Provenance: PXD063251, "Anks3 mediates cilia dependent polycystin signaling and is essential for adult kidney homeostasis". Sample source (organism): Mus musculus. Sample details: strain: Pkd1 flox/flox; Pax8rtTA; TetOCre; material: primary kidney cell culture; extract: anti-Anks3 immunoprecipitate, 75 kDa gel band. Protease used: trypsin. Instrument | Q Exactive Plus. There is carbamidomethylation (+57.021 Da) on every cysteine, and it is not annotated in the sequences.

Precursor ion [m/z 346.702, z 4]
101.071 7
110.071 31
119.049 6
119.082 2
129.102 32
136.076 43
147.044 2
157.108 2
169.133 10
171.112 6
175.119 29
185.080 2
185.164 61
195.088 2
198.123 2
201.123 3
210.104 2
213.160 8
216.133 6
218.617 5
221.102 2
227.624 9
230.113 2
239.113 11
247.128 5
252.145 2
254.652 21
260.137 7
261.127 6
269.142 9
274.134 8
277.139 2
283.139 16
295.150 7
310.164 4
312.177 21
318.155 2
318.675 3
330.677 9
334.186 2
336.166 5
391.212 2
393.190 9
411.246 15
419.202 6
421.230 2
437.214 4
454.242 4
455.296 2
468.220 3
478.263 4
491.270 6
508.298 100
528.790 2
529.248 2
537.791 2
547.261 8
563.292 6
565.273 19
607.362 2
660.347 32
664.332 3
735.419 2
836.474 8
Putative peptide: LVPTHTQVPVHR - 99%
Matched intensity: 57%; Backbone bonds with an ion: 9 of 11; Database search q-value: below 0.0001; From protein: Sorting nexin-18 (Snx18, Q91ZR2); Position in protein: 290-301; Organism: Mus musculus
What each peak is: 101.071 imm Q | 110.071 imm H | 157.108 y1-H2O | 175.119 y1 | 185.164 a2 | 213.160 b2 | 221.102 int. TH-H2O | 230.113 int. TQ | 239.113 int. TH | 254.652 y4++ | 295.150 y2-NH3 | 312.177 y2 | 318.155 int. PTH-H2O | 334.186 int. PVH | 336.166 int. PTH | 391.212 y10+++ | 411.246 y3 | 437.214 int. PTHT | 468.220 int. THTQ | 491.270 y4-NH3 | 508.298 y4 | 528.790 y9-H2O++ | 537.791 y9++ | 565.273 int. PTHTQ | 607.362 y5 | 735.419 y6 | 836.474 y7